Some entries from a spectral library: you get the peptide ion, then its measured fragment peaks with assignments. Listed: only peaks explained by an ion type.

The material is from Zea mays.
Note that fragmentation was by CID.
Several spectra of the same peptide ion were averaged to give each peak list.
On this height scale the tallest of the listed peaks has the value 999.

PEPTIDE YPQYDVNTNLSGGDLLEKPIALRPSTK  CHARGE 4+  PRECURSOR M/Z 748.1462
[233.124,120] "a2"; [552.236,80] "b4"; [594.662,58] "y17(3+)"
[603.271,57] "int. PQYDV"; [667.265,162] "b5"; [717.311,151] "int. PQYDVN"
[733.452,117] "y13(2+)"; [766.328,222] "b6"; [772.451,63] "y7"
[790.962,108] "y14(2+)"; [819.473,81] "y15(2+)"; [847.984,297] "y16(2+)"
[848.491,444] "y16(2+) M+1"; [880.380,303] "b7"; [885.528,66] "y8"
[891.497,808] "y17(2+)"; [891.999,999] "y17(2+) M+1"; [948.038,364] "y18(2+)"
[963.416,129] "b8-H2O"; [981.417,120] "b8"; [982.603,108] "y9"
[1077.437,79] "b9-H2O"; [1095.455,259] "b9"
Est. probability: 98%

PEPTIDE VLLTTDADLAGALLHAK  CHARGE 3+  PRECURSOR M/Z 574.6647
[318.122,124] "int. TTD"; [355.203,173] "y3"; [403.143,87] "int. TDAD"
[468.284,173] "y4"; [581.368,186] "y5"; [648.342,199] "y13(2+)"
[652.408,184] "y6"; [698.862,261] "y14(2+)"; [709.424,999] "y7"
[755.402,121] "y15(2+)"; [755.907,147] "y15(2+) M+1"; [780.459,820] "y8"
[829.422,249] "b8"; [893.546,256] "y9"; [1008.566,279] "y10"
[1079.611,138] "y11"; [1194.629,143] "y12"
Est. probability: 99%